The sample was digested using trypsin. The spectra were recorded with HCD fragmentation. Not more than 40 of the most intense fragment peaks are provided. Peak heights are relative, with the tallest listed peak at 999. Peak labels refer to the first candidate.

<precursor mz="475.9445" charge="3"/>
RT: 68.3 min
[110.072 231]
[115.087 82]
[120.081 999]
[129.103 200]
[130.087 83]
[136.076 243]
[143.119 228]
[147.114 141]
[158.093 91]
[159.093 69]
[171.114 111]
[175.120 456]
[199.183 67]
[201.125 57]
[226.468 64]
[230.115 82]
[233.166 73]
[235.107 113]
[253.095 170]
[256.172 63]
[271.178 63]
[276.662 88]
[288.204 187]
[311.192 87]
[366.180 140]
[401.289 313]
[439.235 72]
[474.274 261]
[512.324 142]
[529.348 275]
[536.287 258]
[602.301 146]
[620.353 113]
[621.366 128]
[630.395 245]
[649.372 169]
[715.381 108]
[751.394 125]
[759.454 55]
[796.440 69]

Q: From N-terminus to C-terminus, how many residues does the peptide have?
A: A total of 12 residues.

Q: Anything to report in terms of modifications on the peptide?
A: No reportable modification.

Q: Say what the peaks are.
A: 175.120 [y1], 288.204 [y2], 401.289 [y3], 529.348 [y4], 630.395 [y5], 171.114 [b2], 536.287 [b5], 649.372 [b6], 796.440 [b7], 158.093 [y1-NH3], 271.178 [y2-NH3], 512.324 [y4-NH3], 759.454 [y6-H2O], 143.119 [a2], 230.115 [internal TQ], 253.095 [internal HD], 366.180 [internal IHD], 110.072 [Imm-H], 120.081 [Imm-F]

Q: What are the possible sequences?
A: GLIHDIFTQILR
Estimated confidence: firm, 99%

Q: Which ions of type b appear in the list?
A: b2, b5, b6 and b7.